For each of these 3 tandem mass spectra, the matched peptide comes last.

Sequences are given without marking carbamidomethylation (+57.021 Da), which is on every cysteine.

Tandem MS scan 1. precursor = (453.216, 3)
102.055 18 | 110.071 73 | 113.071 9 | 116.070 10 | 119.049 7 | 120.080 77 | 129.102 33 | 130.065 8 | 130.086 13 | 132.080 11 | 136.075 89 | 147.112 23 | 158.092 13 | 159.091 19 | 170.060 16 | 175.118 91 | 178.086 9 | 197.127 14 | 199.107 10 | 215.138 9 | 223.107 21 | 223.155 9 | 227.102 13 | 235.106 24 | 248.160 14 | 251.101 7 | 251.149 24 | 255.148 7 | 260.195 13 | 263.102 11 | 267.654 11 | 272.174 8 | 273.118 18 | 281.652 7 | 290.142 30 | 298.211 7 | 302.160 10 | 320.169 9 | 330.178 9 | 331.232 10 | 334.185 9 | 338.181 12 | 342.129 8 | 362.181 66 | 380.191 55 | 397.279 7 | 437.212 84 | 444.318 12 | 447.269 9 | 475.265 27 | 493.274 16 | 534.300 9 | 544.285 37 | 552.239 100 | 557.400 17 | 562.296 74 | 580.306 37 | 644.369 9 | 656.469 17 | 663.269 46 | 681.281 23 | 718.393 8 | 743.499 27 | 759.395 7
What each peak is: y1 +R 175.118; y2 +D 290.142; y3 +F 437.212; y4 +D 552.239; y5 +E 681.281; b3 +EIH 380.191; b4 +L 493.274; b5 +S 580.306; y1-17 158.092; y2-17 273.118; y5-18 663.269; b3-18 362.181; b4-18 475.265; b5-18 562.296; b5-18^2 281.652; b6-18^2 330.178; a1 102.055; a2 215.138; int(PE-28) 199.107; int(IH-28) 223.155; int(PE) 227.102; int(DF-28) 235.106; int(IH) 251.149; int(DF) 263.102; int(HLS-18) 320.169; int(HLS) 338.181; int(PED) 342.129; H immonium 110.071; F immonium 120.080
First choice: EIHLSPEDFDR, near certain, 99%
Mods: none
Theoretical neutral mass: 1356.6310 Da
Bond coverage: 8 of 10
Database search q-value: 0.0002
Protein's organism: Mytilus edulis
Order not fixed by the main ion series: E1-H3

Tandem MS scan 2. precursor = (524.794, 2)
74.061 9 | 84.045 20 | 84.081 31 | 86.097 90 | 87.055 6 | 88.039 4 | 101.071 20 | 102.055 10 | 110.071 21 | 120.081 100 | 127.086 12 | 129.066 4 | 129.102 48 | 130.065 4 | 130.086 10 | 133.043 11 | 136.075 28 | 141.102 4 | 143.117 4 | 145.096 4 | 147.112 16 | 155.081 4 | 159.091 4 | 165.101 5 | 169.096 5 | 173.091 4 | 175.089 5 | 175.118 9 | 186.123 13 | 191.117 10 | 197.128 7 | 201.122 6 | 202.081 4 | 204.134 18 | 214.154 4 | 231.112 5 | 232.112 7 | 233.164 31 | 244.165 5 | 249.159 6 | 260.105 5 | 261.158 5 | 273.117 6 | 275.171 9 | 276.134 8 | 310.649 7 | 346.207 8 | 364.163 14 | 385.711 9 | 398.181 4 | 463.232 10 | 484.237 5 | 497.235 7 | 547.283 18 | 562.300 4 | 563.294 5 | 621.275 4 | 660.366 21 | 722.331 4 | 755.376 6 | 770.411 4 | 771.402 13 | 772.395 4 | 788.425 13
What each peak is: y1 +K 147.112; y2 +G 204.134; y3 +A 275.171; y4 +A 346.207; y6 +SN 547.283; y7 +L 660.366; y8 +Q 788.425; b2 +LF 261.158; y1-18 129.102; y1-17 130.086; y2-18 186.123; y8-18 770.411; y8-17 771.402; y8-18^2 385.711; a2 233.164; int(AG) 129.066; int(LS) 201.122; int(SN) 202.081; int(SNA) 273.117; int(FQ) 276.134; Q-17 immonium 84.045; K-17 immonium 84.081; L/I immonium 86.097; N immonium 87.055; Q immonium 101.071; F immonium 120.081
First choice: LFQLSNAAGK, near certain, 99%
Mods: none
Theoretical neutral mass: 1047.5713 Da
Bond coverage: 7 of 9
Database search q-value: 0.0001
Protein's organism: Mytilus edulis
Order not fixed by the main ion series: L1-F2, S5-N6

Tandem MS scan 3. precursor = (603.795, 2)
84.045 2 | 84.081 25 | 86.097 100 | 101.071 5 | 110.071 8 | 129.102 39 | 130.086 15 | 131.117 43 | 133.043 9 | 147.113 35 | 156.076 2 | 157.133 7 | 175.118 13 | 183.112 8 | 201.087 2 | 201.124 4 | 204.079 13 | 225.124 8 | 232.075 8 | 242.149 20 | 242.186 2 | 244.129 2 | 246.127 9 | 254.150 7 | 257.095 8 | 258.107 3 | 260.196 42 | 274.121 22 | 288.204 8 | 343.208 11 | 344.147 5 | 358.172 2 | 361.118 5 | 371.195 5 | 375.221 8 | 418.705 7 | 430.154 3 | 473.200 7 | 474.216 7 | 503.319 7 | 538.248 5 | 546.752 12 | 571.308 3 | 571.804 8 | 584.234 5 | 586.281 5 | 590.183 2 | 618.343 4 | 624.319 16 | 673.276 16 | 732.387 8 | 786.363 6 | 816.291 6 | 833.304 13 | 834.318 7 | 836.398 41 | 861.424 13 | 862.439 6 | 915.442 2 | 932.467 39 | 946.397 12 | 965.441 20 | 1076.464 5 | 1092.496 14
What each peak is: y1 +K 147.113; y2 +I 260.196; y3 +D 375.221; y4 +K 503.319; y5 +D 618.343; y6 +N 732.387; y7 +E 861.424; y8 +A 932.467; y9 +C 1092.496; y9^2 546.752; b2 +IC 274.121; b8 946.397; y1-18 129.102; y1-17 130.086; y2-18 242.186; y8-17 915.442; a2 246.127; int(AE) 201.087; int(CA-28) 204.079; int(CA) 232.075; int(DK) 244.129; int(NDK) 358.172; int(CAE) 361.118; int(AEND) 430.154; int(NDKD) 473.200; E-18 immonium 84.045; K-17 immonium 84.081; L/I immonium 86.097; C(cam) immonium 133.043
First choice: ICAENDKDIK as its M+1 isotope, very likely, 90%
Mods: only the fixed ones
Theoretical neutral mass: 1204.5758 Da
Bond coverage: 9 of 9
Order not fixed by the main ion series: none
Looks chimeric with: LQEPDSGHPAR, 2+, precursor 603.80. Ions: y1 175.118; b2 242.149; y3 343.208; y6 624.319; y8 836.398; y9 965.441

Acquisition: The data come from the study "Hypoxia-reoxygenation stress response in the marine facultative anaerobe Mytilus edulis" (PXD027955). Source organism: Mytilus edulis. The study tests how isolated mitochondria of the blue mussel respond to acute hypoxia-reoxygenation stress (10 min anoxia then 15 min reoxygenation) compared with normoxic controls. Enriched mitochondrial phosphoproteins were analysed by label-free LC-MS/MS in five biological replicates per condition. Digestive gland mitochondria; Pro-Q Diamond phosphoprotein enrichment; short SDS-PAGE, in-gel reduction, alkylation, trypsin digestion, StageTip cleanup; nano-LC reversed phase ESI-MS/MS on Q Exactive Plus, label-free. Digested with trypsin.